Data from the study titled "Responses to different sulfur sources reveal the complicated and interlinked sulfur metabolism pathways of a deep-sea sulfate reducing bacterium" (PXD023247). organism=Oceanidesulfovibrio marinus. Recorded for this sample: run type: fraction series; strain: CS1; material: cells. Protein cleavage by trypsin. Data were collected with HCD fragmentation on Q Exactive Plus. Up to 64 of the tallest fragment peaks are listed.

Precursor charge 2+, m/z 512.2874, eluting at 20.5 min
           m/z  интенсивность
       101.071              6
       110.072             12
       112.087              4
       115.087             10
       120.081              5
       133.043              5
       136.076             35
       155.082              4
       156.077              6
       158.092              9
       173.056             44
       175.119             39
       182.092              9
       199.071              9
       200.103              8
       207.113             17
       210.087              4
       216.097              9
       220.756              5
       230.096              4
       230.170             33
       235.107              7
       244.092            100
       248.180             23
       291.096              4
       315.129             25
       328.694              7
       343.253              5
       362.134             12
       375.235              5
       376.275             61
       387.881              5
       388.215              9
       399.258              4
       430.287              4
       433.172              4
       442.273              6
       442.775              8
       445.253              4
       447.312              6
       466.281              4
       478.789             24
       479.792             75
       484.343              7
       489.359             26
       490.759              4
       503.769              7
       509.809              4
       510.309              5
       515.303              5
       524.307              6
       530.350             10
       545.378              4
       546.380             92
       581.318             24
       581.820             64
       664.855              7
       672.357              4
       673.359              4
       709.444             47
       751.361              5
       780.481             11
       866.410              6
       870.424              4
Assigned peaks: y_1 376.275 | y_2 489.359 | y_3 546.380 | y_4 709.444 | y_5 780.481 | b_2 173.056 | b_3 244.092 | b_4 315.129 | a_3 216.097 | prec-NH3++ 503.769 | int GAA 200.103 | int AY-CO 207.113 | int AY 235.107 | imm. Y 136.076 | intact tag 230.170
Interpretation: DGAAYGLK[TMT6plex]
Estimated confidence: near certain
Formula: C43[13C]4H75N10[15N]O14 | Theoretical neutral mass: 1022.5600 Da | Mass error: +0.3 ppm | Bonds covered: 6 of 7 | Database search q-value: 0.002 | Order not fixed by the main ion series: D1-G2